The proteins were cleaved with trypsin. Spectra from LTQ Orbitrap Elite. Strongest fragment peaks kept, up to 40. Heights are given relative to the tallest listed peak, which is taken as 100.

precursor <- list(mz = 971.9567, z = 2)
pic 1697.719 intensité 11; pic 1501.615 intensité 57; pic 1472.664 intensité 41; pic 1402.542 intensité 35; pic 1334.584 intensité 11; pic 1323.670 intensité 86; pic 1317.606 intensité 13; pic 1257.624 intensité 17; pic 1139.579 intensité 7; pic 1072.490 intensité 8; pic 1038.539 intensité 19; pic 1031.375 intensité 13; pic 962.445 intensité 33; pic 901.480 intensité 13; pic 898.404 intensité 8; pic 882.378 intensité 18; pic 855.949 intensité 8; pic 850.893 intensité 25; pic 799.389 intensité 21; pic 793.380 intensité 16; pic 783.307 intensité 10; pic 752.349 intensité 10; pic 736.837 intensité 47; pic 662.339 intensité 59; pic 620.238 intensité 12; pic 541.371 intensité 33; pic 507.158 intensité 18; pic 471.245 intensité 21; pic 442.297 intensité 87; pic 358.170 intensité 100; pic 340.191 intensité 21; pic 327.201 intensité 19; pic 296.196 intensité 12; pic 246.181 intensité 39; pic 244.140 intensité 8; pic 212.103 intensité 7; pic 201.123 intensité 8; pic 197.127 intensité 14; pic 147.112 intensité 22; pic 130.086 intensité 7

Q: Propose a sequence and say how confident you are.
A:
  LEDIC[+45.9877]PSTHNMDVPVVK 99%

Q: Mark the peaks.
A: 130.09 = y1-NH3, 147.11 = y1, 197.13 = internal VP, 246.18 = y2, 296.20 = internal VPV, 442.30 = y4, 471.25 = b4, 507.16 = internal EDIC[+45.9877], 541.37 = y5, 620.24 = b5, 662.34 = y12++, 736.84 = y13++, 793.38 = y14++, 850.89 = y15++, 901.48 = y8, 1038.54 = y9, 1139.58 = y10, 1323.67 = y12, 1402.54 = b12, 1472.66 = y13, 1501.62 = b13, 1697.72 = b15